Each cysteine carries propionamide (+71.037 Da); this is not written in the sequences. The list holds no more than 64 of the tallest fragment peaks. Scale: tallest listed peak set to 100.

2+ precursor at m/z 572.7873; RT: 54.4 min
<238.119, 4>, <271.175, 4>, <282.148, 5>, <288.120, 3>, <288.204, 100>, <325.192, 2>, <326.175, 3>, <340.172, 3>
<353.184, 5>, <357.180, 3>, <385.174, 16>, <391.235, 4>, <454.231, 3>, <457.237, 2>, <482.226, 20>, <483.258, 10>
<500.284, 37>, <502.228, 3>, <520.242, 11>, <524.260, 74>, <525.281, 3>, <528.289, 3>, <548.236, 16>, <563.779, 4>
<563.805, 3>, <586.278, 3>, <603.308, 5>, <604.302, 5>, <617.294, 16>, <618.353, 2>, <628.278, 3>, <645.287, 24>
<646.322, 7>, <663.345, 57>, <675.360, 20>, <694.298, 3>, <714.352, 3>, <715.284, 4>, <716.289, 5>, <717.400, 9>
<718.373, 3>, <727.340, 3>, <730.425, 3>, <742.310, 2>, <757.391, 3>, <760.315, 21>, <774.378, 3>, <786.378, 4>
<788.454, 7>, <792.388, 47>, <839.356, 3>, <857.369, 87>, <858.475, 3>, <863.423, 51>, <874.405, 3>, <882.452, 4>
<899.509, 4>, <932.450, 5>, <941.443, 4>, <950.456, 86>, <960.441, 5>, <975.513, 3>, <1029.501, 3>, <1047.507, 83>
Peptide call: PPSAEYPDLR
How sure: very strong
Chemical formula: C51H77N13O17
Monoisotopic mass: 1143.5560 Da
Error: +3.5 ppm
Cleavages seen: 7 of 9
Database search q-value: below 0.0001
Protein match: Creatine kinase U-type, mitochondrial (CKMT1A, P12532)
Residues: 48-57
Organism: Homo sapiens
Neutral mass: 1143.560 Da
Termini: one end was not made by the enzyme
Order not fixed by the main ion series: P7-D8, L9-R10
Annotation: 271.175 is y(2)-NH3; 282.148 is b(3); 288.120 is internal-SAE; 288.204 is y(2); 353.184 is b(4); 385.174 is internal-PSAE; 454.231 is a(5); 482.226 is b(5); 483.258 is y(4)-NH3; 500.284 is y(4); 524.260 is y(9)^2+; 548.236 is internal-PSAEY; 563.779 is parent-H2O^2+; 617.294 is a(6); 645.287 is b(6); 646.322 is y(5)-NH3; 663.345 is y(5); 774.378 is y(6)-H2O; 792.388 is y(6); 839.356 is b(8)-H2O; 857.369 is b(8); 863.423 is y(7); 932.450 is y(8)-H2O; 950.456 is y(8); 1029.501 is y(9)-H2O; 1047.507 is y(9)

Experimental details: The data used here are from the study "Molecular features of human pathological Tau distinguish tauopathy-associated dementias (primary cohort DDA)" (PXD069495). Taxonomy: Homo sapiens. Recorded for this sample: material: cerebral cortex; clinical group: chronic traumatic encephalopathy; extract: sarkosyl-insoluble fraction. Cleavage enzyme: trypsin. The measurements were made on timsTOF Pro.